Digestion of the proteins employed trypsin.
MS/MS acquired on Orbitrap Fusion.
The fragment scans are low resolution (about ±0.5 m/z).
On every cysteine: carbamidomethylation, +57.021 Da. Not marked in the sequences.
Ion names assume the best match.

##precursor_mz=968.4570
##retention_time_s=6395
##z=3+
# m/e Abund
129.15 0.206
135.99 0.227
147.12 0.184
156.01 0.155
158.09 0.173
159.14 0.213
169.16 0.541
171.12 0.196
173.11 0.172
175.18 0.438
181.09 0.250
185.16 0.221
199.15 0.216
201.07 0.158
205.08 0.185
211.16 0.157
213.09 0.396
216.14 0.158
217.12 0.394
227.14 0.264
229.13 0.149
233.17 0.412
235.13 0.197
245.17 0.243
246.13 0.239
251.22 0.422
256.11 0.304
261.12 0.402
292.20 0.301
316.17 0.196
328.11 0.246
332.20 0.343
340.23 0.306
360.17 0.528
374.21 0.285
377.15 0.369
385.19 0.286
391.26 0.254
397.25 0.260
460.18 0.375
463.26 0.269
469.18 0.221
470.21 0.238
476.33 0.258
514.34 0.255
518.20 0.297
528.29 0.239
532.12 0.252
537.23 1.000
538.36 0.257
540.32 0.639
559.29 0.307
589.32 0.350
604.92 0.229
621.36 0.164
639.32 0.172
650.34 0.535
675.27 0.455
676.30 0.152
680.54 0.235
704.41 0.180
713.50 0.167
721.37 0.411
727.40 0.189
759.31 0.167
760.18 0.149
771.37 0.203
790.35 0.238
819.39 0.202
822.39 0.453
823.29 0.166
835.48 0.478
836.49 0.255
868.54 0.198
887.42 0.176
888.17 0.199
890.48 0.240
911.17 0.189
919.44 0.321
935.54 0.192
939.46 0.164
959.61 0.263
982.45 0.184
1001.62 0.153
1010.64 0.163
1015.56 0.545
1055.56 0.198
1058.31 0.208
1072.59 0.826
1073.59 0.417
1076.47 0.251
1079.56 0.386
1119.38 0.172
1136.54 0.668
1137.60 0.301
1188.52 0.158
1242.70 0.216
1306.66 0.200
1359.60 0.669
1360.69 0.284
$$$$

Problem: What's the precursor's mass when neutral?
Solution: The value is 2902.349 Da, the product of (m/z − 1.00728) and 3.

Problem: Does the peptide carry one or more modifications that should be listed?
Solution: Reportable modification: yes; oxidation on M13 and oxidation on M18.

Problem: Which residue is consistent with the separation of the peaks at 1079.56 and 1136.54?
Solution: Peak-to-peak difference 56.98; matches glycine (G), residue mass 57.02.

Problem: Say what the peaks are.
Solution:
  175.18 y1 +R
  246.13 y2 +A
  374.21 y3 +Q
  537.23 y4 +Y
  650.34 y5 +I
  721.37 y6 +A
  835.48 y7 +N
  982.45 y8 +M[Oxidation]
  1079.56 y9 +P
  540.32 y9²⁺
  1136.54 y10 +G
  1306.66 y12 +GL
  727.40 y13²⁺ +M[Oxidation]
  245.17 b2 +LM
  790.35 b6
  158.09 y1-NH3
  704.41 y6-NH3
  227.14 b2-H2O
  217.12 a2
  229.13 y2-NH3 or b4²⁺
  919.44 y17²⁺ or b7
  135.99 imm. Y
  159.14 imm. W
  538.36 y4 M+1
  836.49 y7 M+1
  1137.60 y10 M+1

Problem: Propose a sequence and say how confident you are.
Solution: LMPDFWEFPTVSM[Oxidation]GLGPM[Oxidation]NAIYQAR [highly likely]